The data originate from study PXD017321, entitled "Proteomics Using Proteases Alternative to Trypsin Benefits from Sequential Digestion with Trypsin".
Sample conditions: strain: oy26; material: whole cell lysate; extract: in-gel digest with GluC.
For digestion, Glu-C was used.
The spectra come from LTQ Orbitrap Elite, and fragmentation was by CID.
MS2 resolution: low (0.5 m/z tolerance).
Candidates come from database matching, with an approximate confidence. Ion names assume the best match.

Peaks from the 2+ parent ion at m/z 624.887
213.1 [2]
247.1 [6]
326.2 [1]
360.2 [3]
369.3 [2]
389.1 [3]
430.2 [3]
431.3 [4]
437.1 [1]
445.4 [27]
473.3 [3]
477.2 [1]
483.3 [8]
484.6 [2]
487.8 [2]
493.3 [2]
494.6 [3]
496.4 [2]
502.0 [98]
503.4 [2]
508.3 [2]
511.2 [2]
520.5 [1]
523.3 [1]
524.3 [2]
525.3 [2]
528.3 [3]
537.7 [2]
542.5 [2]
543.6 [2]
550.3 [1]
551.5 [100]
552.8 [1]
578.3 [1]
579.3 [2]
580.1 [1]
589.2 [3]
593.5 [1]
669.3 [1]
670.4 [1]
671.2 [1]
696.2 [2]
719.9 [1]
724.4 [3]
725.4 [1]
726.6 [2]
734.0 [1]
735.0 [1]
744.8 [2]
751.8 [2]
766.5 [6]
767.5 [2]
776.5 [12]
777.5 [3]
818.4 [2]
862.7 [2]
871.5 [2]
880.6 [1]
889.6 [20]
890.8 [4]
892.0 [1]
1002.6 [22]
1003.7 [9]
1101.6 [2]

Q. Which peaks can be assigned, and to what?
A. 247.1: y2 +VE, 360.2: y3 +L, 473.3: y4 +I, 766.5: y7 +PPV, 483.3: b4, 776.5: b7 +PPV, 889.6: b8 +I, 445.4: b8^2, 1002.6: b9 +L, 502.0: b9^2, 1101.6: b10 +V, 551.5: b10^2, 871.5: b8-H2O, 767.5: y7 M+1, 777.5: b7 M+1, 1003.7: b9 M+1

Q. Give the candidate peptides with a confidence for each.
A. RIVNPPVILVE, secure

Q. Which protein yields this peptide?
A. Probable deoxyuridine 5'-triphosphate nucleotidohydrolase (SPAC644.05c, Q9P6Q5), residues 113 to 123.

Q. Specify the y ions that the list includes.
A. y2, y3, y4 and y7.